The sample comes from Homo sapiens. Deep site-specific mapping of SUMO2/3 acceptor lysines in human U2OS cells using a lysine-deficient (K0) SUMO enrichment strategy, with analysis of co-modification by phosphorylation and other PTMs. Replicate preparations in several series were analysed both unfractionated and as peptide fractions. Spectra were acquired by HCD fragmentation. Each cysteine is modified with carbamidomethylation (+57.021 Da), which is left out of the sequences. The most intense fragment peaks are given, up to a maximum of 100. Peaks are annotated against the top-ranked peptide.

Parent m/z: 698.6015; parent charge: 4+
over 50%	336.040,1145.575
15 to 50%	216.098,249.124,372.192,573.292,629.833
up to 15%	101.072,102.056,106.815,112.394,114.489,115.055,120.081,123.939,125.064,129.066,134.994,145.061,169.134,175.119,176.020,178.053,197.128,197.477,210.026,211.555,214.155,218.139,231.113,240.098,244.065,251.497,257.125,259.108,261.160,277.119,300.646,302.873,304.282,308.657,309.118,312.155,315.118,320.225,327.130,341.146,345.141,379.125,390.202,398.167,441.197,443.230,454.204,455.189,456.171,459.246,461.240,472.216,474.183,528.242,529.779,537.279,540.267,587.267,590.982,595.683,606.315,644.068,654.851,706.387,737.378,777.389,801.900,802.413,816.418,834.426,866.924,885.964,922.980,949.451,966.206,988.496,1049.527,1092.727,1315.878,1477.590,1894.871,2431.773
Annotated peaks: 175.119 (y(1)), 459.246 (y(3)), 606.315 (y(4)), 834.426 (y(6)), 949.451 (y(7)), 1145.575 (y(9)), 573.292 (y(9)^2), 629.833 (y(10)^2), 737.378 (y(12)^2), 801.900 (y(13)^2), 257.125 (b(2)), 816.418 (y(6)-H2O), 240.098 (b(2)-NH3), 327.130 (b(3)-NH3), 312.155 (int PVD), 345.141 (int ESQ), 372.192 (int EFL-H2O), 390.202 (int EFL), 441.197 (int PVDE), 461.240 (int EFLA), 474.183 (int EESQ), 540.267 (int PVDEV), 101.072 (Q immonium), 102.056 (E immonium), 120.081 (F immonium)
Leading candidate: [Carbamyl]-VNSKEFLAKEESQIPVDEVFFHR
Probability correct: 0.90
Lower-ranked matches: none in contention
Modifications: carbamylation on the N-terminus
Elemental formula: C126H191N33O39
Calculated monoisotopic mass: 2790.3977 Da
Mass error: -7.4 ppm
Cleavages seen: 10 of 22
Protein match: CCAAT/enhancer-binding protein zeta (CEBPZ, Q03701)
Taxon: Homo sapiens
Measured neutral mass: 2790.377 Da
Order not fixed by the main ion series: V1-N2, S3-E10, S12-Q13, P15-V16, E18-V19, F21-H22